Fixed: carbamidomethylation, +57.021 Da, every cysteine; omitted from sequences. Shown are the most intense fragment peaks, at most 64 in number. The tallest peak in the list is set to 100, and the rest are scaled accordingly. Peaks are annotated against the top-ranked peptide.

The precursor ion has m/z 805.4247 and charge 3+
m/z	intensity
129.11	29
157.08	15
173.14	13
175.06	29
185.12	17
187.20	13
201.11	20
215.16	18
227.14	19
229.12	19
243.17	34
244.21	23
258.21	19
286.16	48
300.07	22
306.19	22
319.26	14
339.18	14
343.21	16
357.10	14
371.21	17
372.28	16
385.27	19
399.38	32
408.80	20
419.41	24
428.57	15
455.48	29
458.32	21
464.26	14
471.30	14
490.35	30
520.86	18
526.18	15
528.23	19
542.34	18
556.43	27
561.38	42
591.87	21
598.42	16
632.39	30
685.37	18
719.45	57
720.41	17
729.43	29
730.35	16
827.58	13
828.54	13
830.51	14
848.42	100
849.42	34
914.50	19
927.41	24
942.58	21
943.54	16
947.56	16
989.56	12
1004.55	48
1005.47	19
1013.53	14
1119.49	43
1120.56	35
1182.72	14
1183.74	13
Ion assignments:
175.06  y1 +R
306.19  y2 +M
419.41  y3 +I
490.35  y4 +A
561.38  y5 +A
632.39  y6 +A
719.45  y7 +S
848.42  y8 +E
947.56  y9 +V
1004.55  y10 +G
1119.49  y11 +D
243.17  b2 +IE
542.34  b5 +LGE
1182.72  b12
591.87  b12++
989.56  b21-H2O++
215.16  a2
385.27  a4 or b7++
927.41  b9 or b19++
720.41  y7 isotope
849.42  y8 isotope
1005.47  y10 isotope
1183.74  b12 isotope
Hits: {"IELGEVQSALAALDGVESAAAIMR": "near certain"}
Modified residues: none
Theoretical neutral mass: 2413.2523 Da
Cleavages seen: 14 of 23
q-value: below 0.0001
Precursor neutral mass: 2413.252 Da
Residues the ladder does not order: I1-E2, L3-E5, V6-A12

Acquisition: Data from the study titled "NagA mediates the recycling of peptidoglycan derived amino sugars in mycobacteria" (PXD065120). Organism: Mycolicibacterium smegmatis. Protein cleavage by trypsin. The mass spectrometer was Orbitrap Fusion. Fragments were measured at unit resolution, so match them within 0.5 m/z.